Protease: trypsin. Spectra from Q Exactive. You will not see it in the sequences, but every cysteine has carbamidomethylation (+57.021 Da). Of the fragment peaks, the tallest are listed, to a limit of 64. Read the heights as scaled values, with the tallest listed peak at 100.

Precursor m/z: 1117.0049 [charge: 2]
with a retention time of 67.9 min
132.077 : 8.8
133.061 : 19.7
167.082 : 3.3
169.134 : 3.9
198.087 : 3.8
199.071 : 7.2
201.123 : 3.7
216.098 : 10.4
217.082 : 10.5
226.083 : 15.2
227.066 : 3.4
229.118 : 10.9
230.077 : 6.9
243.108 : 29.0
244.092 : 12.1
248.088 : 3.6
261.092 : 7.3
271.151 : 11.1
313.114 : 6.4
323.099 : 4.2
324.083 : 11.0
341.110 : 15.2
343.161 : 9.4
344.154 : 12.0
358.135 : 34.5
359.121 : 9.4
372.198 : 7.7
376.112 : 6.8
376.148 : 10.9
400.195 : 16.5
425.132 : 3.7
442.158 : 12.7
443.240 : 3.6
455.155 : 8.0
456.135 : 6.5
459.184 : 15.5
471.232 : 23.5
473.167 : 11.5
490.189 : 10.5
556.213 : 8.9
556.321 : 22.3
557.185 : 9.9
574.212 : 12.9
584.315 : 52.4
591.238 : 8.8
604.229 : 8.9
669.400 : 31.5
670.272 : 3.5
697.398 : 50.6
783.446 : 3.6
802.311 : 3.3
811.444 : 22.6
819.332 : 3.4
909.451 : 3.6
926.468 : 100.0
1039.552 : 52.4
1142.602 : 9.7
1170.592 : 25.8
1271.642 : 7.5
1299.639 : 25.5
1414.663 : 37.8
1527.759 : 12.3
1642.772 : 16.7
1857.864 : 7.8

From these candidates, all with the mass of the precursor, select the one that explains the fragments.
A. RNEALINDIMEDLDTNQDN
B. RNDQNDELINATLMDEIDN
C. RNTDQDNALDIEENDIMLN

Pick A, RNEALINDIMEDLDTNQDN. Matching b and y ions: 19 for A, 3 for B and 3 for C.

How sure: 99%
Fragment matches: y1 = 133.061, internal-TN-H2O = 198.087, internal-DT-H2O = 199.071, internal-DI-CO = 201.123, internal-TN = 216.098, internal-DT = 217.082, internal-NE-H2O = 226.083, internal-DI = 229.118, y2-H2O = 230.077, internal-NQ = 243.108, internal-NE = 244.092, y2 = 248.088, internal-ME = 261.092, b2 = 271.151, internal-IND = 343.161, internal-TNQ = 344.154, y3-H2O = 358.135, y3-NH3 = 359.121, a3 = 372.198, y3 = 376.148, b3 = 400.195, a4 = 443.240, internal-DTNQ = 459.184, b4 = 471.232, y4-NH3 = 473.167, y4 = 490.189, a5 = 556.321, y5-NH3 = 574.212, b5 = 584.315, y5 = 591.238, a6 = 669.400, b6 = 697.398, a7 = 783.446, b7 = 811.444, b8-NH3 = 909.451, b8 = 926.468, b9 = 1039.552, a10 = 1142.602, b10 = 1170.592, a11 = 1271.642, b11 = 1299.639, b12 = 1414.663, b13 = 1527.759, b14 = 1642.772, b16 = 1857.864